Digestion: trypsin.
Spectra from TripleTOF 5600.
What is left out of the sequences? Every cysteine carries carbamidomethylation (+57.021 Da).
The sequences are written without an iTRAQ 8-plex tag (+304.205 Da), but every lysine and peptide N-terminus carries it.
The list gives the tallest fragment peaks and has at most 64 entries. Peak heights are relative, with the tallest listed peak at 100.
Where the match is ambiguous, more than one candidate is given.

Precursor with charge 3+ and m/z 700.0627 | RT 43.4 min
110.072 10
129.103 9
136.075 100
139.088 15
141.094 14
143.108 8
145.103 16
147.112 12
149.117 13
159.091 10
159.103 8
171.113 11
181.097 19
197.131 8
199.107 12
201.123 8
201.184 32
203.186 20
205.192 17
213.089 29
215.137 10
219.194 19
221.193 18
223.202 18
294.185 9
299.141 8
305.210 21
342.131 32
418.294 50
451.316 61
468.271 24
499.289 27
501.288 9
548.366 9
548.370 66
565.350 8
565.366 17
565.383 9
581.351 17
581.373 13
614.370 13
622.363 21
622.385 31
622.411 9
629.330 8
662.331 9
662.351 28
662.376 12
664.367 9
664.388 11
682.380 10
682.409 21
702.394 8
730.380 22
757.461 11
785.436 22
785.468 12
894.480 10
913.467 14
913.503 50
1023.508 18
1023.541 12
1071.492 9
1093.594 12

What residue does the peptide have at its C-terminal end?
K, that is, lysine.

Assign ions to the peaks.
- imm. Y, 136.075
- intact tag, 305.210
- b1, 418.294
- y1, 451.316
- y2, 548.370
- b2, 565.366
- b3, 622.385
- y9-NH3 2+, 730.380
- b4, 785.436
- b5, 913.503
- b7-H2O, 1093.594

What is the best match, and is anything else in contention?
LFGYQPTIYYPK, confident

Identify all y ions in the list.
y1 and y2.

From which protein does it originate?
NAD(P)H-hydrate epimerase (NAXE, A0ABI7X5R1), residues 246 to 257.

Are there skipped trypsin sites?
It has none.

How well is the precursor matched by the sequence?
The mass error is -4.6 ppm, as the calculated m/z is 700.0660.